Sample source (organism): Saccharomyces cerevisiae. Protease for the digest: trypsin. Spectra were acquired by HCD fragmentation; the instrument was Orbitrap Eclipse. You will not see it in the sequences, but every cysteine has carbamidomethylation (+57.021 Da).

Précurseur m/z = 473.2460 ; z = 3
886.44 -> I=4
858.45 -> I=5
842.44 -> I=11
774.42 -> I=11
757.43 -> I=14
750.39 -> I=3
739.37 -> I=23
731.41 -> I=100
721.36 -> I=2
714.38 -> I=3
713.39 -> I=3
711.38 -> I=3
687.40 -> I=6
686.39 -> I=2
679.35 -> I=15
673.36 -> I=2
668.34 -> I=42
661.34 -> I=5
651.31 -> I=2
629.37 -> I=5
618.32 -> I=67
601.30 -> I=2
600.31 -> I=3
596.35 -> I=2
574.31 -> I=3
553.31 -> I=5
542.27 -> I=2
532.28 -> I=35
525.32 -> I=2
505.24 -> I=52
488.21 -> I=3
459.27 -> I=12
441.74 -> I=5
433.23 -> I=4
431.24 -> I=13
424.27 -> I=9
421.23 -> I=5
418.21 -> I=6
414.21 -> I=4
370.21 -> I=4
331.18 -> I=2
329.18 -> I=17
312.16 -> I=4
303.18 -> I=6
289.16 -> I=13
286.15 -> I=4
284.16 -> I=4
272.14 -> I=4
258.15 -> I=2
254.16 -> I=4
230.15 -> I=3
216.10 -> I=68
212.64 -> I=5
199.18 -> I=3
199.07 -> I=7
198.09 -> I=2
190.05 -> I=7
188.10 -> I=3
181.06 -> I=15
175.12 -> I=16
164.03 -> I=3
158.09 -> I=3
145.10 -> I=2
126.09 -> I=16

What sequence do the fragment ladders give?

Precursor neutral mass is 1416.716 Da (m/z 473.2460, charge state 3+).

Start at 19.018 (water plus a proton) and follow the y series from the C-terminus:
y1 175.12: +156.10 = R
y2 303.18: +128.06 = Q
y3 431.24: +128.06 = Q
y4 532.28: +101.04 = T
y5 679.35: +147.07 = F
y6 750.39: +71.04 = A
MH+ exceeds the last y ion by 667.33, corresponding to an unresolved gap

Take a proton (1.007) as the start and read the b series from the N-terminus:
b2 254.16: +253.15 = a gap (could be P + R, in either order)
b ion 424.27: +170.11 = a gap (could be A + V, or G + L/I, in either order)
b ion 553.31: +129.04 = E
b ion 668.34: +115.03 = D
b ion 739.37: +71.03 = A
b ion 886.44: +147.07 = F

Combined: [gap 253.15][gap 170.11]EDAFTQQR. These steps give only the mass of each gap.

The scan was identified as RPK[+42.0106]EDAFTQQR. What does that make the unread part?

253.15 = RP (calculated 253.154)
170.11 = K[+42.0106] (calculated 170.106)
The whole peptide comes to 1416.711 Da, against 1416.716 measured.

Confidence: confident, 99%
Marked peaks: [(126.09, "imm(K(ac)-NH3)"), (158.09, "y1-NH3"), (175.12, "y1"), (212.64, "b3^2"), (254.16, "b2"), (286.15, "y2-NH3"), (303.18, "y2"), (331.18, "y5-H2O^2"), (414.21, "y3-NH3"), (424.27, "b3"), (431.24, "y3"), (505.24, "internal FTQQ"), (525.32, "a4"), (532.28, "y4"), (553.31, "b4"), (651.31, "b5-NH3"), (661.34, "y5-H2O"), (668.34, "b5"), (679.35, "y5"), (711.38, "a6"), (721.36, "b6-H2O"), (739.37, "b6"), (750.39, "y6"), (858.45, "a7"), (886.44, "b7")]